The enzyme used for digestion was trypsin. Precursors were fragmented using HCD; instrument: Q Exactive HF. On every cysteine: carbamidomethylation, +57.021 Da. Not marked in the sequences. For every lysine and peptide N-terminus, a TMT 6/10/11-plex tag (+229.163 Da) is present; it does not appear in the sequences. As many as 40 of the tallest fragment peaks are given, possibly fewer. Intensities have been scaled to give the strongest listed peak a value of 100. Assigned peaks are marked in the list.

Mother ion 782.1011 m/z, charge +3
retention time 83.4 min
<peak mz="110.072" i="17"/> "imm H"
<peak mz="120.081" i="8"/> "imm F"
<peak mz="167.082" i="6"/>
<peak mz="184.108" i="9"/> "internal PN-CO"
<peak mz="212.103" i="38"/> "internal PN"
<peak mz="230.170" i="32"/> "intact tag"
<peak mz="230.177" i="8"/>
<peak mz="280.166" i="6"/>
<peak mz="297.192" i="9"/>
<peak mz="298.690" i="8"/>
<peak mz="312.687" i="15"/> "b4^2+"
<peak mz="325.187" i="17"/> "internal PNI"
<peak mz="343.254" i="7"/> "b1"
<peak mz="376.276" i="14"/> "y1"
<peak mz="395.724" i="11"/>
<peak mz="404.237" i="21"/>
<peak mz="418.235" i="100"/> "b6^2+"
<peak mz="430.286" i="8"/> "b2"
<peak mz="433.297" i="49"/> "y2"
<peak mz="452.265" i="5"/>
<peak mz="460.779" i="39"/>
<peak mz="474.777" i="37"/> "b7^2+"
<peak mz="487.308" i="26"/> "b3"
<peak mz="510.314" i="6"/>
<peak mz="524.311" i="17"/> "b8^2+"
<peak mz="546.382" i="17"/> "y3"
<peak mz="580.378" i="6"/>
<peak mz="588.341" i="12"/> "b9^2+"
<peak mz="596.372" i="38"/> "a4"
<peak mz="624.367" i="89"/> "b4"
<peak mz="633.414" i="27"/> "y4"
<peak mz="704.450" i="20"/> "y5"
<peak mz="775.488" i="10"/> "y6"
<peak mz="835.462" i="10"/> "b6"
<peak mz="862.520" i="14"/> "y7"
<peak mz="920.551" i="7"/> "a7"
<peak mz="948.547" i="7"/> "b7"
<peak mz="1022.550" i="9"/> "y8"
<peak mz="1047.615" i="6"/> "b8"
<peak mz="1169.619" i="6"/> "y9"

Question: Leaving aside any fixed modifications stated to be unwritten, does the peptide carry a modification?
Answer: No, there is none to report.

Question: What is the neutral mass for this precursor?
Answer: 2343.281 Da, the result of (m/z minus 1.00728) times 3.

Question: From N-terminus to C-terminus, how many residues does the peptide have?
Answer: 18 amino acid residues.

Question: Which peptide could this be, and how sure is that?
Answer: LSGHPNIVQFCSAASIGK [99%]

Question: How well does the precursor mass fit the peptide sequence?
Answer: The m/z should be 782.0998 in theory, so the error is +1.7 ppm.